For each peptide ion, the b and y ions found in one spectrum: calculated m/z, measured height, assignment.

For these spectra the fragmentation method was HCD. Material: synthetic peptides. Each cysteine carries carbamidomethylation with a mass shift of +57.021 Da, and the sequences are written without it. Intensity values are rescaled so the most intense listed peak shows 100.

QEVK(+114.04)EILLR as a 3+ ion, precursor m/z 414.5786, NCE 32
175.119 28 y1
201.147 2 y3 2+
257.689 1 y4 2+
258.108 6 b2
288.203 41 y2
357.177 4 b3
401.287 100 y3
443.279 3 y6 2+
514.371 41 y4
643.414 26 y5
885.552 1 y6

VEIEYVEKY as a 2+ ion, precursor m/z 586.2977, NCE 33
182.081 11 y1
229.118 100 b2
310.176 38 y2
342.202 9 b3
439.219 30 y3
471.245 6 b4
472.242 2 y7 2+
495.761 3 b8 2+
538.287 15 y4
634.308 11 b5
701.350 31 y5
830.393 27 y6
943.477 37 y7
1072.520 13 y8

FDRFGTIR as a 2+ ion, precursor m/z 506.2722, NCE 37
175.119 100 y1
288.203 6 y2
389.251 3 y3
419.204 60 b3
446.272 9 y4
566.272 7 b4
593.341 85 y5
623.294 23 b5
724.341 47 b6
837.425 16 b7

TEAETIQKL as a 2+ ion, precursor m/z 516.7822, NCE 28
132.102 3 y1
231.098 84 b2
260.197 21 y2
302.135 19 b3
388.255 13 y3
401.737 1 y7 2+
431.177 6 b4
451.235 2 b8 2+
501.340 8 y4
532.225 4 b5
602.387 22 y5
645.309 3 b6
731.430 20 y6
773.368 3 b7
802.467 100 y7
931.509 7 y8

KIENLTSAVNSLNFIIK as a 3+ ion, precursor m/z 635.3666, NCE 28
147.113 19 y1
242.186 2 b2
260.197 14 y2
350.205 5 b6 2+
371.229 2 b3
373.281 6 y3
429.240 2 b8 2+
474.779 2 y8 2+
478.774 2 b9 2+
485.272 3 b4
520.349 7 y4
524.313 2 y9 2+
579.312 14 b11 2+
598.356 17 b5
634.392 33 y5
699.404 7 b6
747.476 27 y6
766.409 9 b14 2+
786.436 23 b7
834.508 45 y7
857.473 91 b8
948.551 100 y8
956.541 27 b9
1047.620 13 y9
1070.584 3 b10
1157.616 5 b11
1205.689 5 y11

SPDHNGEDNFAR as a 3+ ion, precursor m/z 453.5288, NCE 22
175.119 13 y1
185.092 14 b2
197.116 7 y3 2+
246.156 80 y2
254.137 10 y4 2+
304.625 12 b6 2+
311.651 16 y5 2+
369.146 64 b7 2+
393.224 88 y3
426.660 55 b8 2+
437.178 9 b4
483.681 30 b9 2+
507.267 75 y4
530.234 4 y9 2+
551.221 7 b5
557.215 9 b10 2+
587.747 67 y10 2+
608.242 16 b6
622.294 100 y5
636.274 54 y11 2+
737.285 23 b7
751.337 9 y6
808.358 12 y7
852.312 22 b8
922.401 3 y8
966.355 16 b9

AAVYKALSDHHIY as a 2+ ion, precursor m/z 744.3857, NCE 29
143.081 11 b2
182.081 1 y1
242.150 61 b3
295.165 9 y2
405.213 12 b4
432.224 29 y3
528.777 6 b10 2+
542.283 11 y9 2+
569.283 29 y4
597.307 100 b11 2+
604.345 25 b6
623.814 21 y10 2+
653.849 48 b12 2+
673.349 11 y11 2+
684.310 4 y5
708.867 4 y12 2+
717.429 12 b7
771.342 18 y6
804.461 3 b8
884.426 17 y7
919.488 15 b9
955.463 39 y8
1056.547 40 b10
1083.558 20 y9
1193.606 5 b11
1246.621 12 y10
1345.690 2 y11

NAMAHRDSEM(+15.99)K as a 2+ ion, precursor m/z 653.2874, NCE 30
147.113 67 y1
186.087 100 b2
294.148 65 y2
317.128 58 b3
388.165 15 b4
495.227 14 y8 2+
506.717 39 b9 2+
510.223 29 y4
525.224 10 b5
560.747 61 y9 2+
580.235 64 b10 2+
596.266 17 y10 2+
781.351 26 y6
796.352 50 b7
918.410 47 y7
989.447 65 y8
1012.427 85 b9
1120.487 40 y9

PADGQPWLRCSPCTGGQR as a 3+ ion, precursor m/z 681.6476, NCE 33
169.097 14 b2
175.119 5 y1
284.124 12 b3
341.146 6 b4
417.220 2 y4
469.204 9 b5
518.268 3 y5
589.761 5 y10 2+
634.796 1 b11 2+
646.303 3 y11 2+
739.343 6 y12 2+
775.352 9 y7
787.869 100 y13 2+
851.899 6 y14 2+
862.384 3 y8
880.409 47 y15 2+
937.923 58 y16 2+
973.441 54 y17 2+
1022.414 4 y9

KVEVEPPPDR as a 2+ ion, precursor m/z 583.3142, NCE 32
175.119 14 y1
228.171 8 b2
291.156 4 y5 2+
357.213 8 b3
387.199 3 y3
456.282 5 b4
484.251 7 y4
581.304 100 y5
585.324 14 b5
710.347 20 y6
809.415 20 y7
938.458 48 y8
991.509 2 b9
1037.526 20 y9

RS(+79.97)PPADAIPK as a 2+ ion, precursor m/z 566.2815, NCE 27
147.113 5 y1
244.166 100 y2
324.107 36 b2
357.250 3 y3
388.160 2 b7 2+
428.287 10 y4
444.702 1 b8 2+
704.276 16 b6
775.313 19 b7
808.456 30 y8
888.398 80 b8
985.450 1 b9

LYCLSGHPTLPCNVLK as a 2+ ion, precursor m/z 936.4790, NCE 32
147.113 16 y1
260.197 18 y2
277.155 13 b2
437.185 26 b3
473.308 4 y4
550.269 3 b4
730.392 51 y6
798.405 17 y14 2+
831.382 43 b7
879.937 4 y15 2+
944.523 6 y8
1029.482 14 b9
1041.576 100 y9
1142.566 34 b10
1178.635 5 y10
1235.656 15 y11
1322.688 18 y12

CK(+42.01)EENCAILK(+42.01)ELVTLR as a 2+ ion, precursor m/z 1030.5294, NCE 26
175.119 24 y1
288.203 16 y2
331.143 56 b2
389.251 71 y3
460.186 47 b3
488.319 32 y4
589.229 26 b4
601.403 30 y5
703.272 20 b5
730.446 53 y6
863.302 12 b6
900.551 55 y7
934.339 13 b7
1013.635 100 y8
1047.423 14 b8
1126.719 36 y9
1160.507 11 b9
1197.757 38 y10
1330.613 8 b10
1357.787 27 y11
1459.656 7 b11
1471.830 30 y12
1572.740 3 b12
1600.873 21 y13
1671.808 3 b13
1729.915 25 y14

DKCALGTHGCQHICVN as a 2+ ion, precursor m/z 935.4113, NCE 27
392.160 23 y3
404.160 8 b3
475.197 14 b4
505.244 6 y4
588.281 14 b5
642.303 12 y5
645.302 7 b6
683.293 27 b12 2+
698.316 4 y12 2+
733.835 4 y13 2+
739.835 46 b13 2+
746.350 8 b7
813.850 23 y14 2+
819.850 68 b14 2+
869.385 100 b15 2+
877.898 16 y15 2+
883.409 14 b8
987.414 14 y8
1124.472 10 y9
1228.520 7 b11
1282.542 16 y11
1365.579 8 b12
1478.663 8 b13